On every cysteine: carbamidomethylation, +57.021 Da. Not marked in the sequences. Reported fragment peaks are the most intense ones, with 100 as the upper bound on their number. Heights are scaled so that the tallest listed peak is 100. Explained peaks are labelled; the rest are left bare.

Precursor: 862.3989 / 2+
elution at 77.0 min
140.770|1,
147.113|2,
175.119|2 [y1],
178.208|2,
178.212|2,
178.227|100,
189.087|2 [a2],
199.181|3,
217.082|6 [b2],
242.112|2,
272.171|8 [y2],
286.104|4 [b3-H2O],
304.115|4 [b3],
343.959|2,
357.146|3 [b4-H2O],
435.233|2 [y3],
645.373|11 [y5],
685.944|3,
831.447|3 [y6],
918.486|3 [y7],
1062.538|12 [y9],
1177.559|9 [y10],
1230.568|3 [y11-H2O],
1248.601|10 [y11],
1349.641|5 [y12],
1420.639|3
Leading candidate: SESATADGSSWPLYPR
Certainty: 0.99
Alternative assignments: n/a
Chemical formula: C75H110N20O27 | Error: -1.0 ppm | Intensity explained: 42% | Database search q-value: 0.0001 | Residues the ladder does not order: S1-E2, G8-S9, P12-L13

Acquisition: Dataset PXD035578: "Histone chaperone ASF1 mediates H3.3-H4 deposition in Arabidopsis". Taxon: Arabidopsis thaliana. The study asks whether the Arabidopsis histone chaperone ASF1 works with the HIRA (H3.3) or CAF-1 (H3.1) deposition pathway. Immunoprecipitation-mass spectrometry of tagged ASF1A and ASF1B from inflorescences identified interacting proteins, alongside genetic, chromatin and transcriptomic analyses of asf1 mutants. Conditions of this sample: strain: Col-0; method: IP-MS, 140 min gradient, Orbitrap. The protease used was trypsin. The fragmentation method was HCD.